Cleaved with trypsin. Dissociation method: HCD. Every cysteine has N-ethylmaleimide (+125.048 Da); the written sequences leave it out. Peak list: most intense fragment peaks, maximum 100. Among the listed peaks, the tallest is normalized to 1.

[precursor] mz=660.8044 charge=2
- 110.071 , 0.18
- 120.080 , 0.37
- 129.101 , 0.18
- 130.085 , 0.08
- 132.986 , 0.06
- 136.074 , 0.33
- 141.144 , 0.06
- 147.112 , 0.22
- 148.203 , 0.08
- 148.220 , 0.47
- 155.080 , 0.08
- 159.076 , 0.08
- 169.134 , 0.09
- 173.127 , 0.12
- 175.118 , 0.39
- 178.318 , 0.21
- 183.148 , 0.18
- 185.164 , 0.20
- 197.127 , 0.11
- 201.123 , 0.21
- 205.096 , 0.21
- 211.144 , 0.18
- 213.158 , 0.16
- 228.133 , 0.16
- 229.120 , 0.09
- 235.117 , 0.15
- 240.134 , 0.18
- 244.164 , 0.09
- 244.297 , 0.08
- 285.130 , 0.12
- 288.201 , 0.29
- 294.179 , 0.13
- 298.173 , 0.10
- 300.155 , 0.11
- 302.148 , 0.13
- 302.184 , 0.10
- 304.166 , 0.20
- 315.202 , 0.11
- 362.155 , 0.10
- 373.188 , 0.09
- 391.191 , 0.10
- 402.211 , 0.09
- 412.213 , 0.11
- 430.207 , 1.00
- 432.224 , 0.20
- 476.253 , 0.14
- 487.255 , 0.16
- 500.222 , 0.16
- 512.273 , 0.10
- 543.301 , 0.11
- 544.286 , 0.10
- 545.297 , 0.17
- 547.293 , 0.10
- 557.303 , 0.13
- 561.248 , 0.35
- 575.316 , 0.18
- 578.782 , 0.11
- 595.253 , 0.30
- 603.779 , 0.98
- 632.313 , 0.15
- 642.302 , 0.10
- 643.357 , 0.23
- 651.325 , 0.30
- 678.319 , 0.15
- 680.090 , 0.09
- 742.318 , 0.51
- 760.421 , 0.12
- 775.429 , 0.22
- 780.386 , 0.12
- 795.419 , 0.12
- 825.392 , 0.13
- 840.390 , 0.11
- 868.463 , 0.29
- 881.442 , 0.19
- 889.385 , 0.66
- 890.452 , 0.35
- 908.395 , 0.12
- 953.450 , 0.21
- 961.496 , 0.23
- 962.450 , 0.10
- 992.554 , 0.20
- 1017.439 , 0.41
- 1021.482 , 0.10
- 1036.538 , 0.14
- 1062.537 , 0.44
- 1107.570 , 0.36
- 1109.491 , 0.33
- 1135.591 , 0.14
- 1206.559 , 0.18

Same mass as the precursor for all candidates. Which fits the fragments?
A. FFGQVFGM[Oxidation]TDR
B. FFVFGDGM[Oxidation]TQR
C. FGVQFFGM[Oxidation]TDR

C fits best.

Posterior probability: 0.99
Peak labels:
y7	889.385
y6	742.318
y8	1017.439
y1	175.118
Imm-F	120.080
y5	595.253
y8-CH4SO	953.450
b2	205.096
b3	304.166
b4	432.224
y8-H2O²⁺	500.222
y6-CH4SO	678.319
y7-CH4SO	825.392
y3	391.191
y3-H2O	373.188